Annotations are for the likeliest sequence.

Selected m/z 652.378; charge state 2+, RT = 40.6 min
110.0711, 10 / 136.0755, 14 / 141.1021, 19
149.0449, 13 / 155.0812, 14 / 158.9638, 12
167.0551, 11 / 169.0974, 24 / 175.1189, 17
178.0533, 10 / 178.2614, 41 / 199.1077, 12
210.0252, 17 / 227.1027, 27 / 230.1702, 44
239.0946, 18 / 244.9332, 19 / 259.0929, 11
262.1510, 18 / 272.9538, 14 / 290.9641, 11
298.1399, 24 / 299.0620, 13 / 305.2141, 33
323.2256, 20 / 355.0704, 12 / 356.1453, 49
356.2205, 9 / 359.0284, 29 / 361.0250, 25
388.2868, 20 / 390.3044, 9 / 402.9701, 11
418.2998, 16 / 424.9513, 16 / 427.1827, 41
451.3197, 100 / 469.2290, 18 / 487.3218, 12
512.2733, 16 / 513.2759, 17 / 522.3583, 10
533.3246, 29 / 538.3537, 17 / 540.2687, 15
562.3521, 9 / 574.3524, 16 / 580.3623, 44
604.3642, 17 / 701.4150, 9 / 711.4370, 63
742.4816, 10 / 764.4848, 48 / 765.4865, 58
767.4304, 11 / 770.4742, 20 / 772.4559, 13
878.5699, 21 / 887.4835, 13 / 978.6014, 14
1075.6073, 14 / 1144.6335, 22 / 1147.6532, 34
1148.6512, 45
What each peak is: 451.32 is y(1), 356.15 is PEE internal, 764.48 is y(4), 580.36 is y(2), 427.18 is b(4), 305.21 is whole tag, 169.10 is b(2), 298.14 is b(3), 141.10 is a(2), 469.23 is PEEI internal, 512.27 is a(5), 540.27 is b(5), 562.35 is y(2)-18, 356.22 is EIL internal
Suggested sequence: APEEILAEK[+304.2071]
Est. probability: 99%
Alternatives: nothing close
PTMs: a TMTpro tag on K9; Chemical formula: C52[13C]7H99N11[15N]2O19; Calculated monoisotopic mass: 1302.7356 Da; Backbone bonds with an ion: 6 of 8; Precursor neutral mass: 1302.741 Da

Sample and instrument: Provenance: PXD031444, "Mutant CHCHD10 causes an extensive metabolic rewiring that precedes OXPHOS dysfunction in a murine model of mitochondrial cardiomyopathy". The biological source of the sample is Mus musculus. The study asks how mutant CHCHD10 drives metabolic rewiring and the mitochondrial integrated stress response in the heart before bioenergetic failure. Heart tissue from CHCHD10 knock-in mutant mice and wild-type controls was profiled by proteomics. Conditions of this sample: material: heart. Proteins were cut into peptides with trypsin. Setup: Orbitrap Fusion Lumos, HCD.